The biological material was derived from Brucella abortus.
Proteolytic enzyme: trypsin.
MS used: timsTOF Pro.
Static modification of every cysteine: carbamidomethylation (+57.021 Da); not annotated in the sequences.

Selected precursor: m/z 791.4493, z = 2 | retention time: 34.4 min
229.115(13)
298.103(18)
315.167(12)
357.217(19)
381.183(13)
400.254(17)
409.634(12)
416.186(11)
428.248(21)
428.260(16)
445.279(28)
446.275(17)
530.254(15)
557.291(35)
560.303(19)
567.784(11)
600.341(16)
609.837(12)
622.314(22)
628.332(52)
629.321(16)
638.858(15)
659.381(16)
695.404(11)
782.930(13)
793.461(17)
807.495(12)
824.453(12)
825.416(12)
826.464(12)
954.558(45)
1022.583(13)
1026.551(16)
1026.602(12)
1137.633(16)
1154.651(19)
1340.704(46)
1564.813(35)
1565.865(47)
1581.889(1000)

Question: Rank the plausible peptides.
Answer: KLDAEAPVVVDLANK
Match confidence: 0.99
Alternatives: none close

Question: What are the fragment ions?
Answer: 315.167 is y3-NH3, 357.217 is b3, 400.254 is a4, 428.248 is b4, 445.279 is y4, 557.291 is b5, 560.303 is y5, 600.341 is a6, 628.332 is b6, 659.381 is y6, 782.930 is parent-NH3++, 824.453 is b8, 954.558 is y9, 1022.583 is b10, 1137.633 is b11, 1154.651 is y11, 1340.704 is y13, 1581.889 is parent

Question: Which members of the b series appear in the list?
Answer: b3, b4, b5, b6, b8, b10 and b11.

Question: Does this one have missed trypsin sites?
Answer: 1, namely after K1.

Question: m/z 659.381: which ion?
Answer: The ion y6 accounts for m/z 659.381: the last 6 residues (VDLANK), charge 1+.

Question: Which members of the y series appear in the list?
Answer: y4, y5, y6, y9, y11 and y13.